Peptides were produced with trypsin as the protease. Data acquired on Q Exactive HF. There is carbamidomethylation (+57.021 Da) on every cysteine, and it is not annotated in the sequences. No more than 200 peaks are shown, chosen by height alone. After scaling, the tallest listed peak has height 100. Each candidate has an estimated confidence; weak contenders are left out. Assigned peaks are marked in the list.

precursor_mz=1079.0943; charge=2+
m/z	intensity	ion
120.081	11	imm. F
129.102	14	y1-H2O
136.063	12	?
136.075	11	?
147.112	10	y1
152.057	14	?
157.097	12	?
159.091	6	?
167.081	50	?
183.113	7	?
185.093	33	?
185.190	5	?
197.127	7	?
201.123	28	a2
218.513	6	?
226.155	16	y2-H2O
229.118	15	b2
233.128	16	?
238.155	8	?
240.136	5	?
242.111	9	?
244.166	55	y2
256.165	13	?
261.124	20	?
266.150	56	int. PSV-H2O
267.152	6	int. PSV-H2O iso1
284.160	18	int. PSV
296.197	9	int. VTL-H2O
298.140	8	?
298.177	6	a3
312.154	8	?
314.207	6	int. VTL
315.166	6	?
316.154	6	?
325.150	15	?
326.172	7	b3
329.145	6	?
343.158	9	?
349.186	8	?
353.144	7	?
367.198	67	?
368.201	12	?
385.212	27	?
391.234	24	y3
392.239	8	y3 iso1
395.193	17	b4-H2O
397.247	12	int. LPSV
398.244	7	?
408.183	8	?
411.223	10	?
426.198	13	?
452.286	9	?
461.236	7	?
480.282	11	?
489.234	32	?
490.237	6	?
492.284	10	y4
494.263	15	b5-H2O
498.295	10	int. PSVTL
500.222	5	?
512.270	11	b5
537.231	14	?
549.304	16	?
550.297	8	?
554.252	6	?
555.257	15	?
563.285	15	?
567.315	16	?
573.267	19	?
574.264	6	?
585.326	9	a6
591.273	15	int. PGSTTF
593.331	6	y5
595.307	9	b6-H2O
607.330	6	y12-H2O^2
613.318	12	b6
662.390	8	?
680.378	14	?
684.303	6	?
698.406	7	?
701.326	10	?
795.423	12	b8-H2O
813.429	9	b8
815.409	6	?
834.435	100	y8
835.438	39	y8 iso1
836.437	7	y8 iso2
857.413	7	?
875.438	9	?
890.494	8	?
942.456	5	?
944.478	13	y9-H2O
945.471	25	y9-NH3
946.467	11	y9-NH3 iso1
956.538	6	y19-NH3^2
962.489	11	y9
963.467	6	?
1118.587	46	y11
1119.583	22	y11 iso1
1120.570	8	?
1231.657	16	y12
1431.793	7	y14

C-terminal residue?
Lysine [K].

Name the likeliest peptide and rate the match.
DLPSVTLSLLGVQPGSTTFPK, probability 0.99

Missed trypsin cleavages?
None present.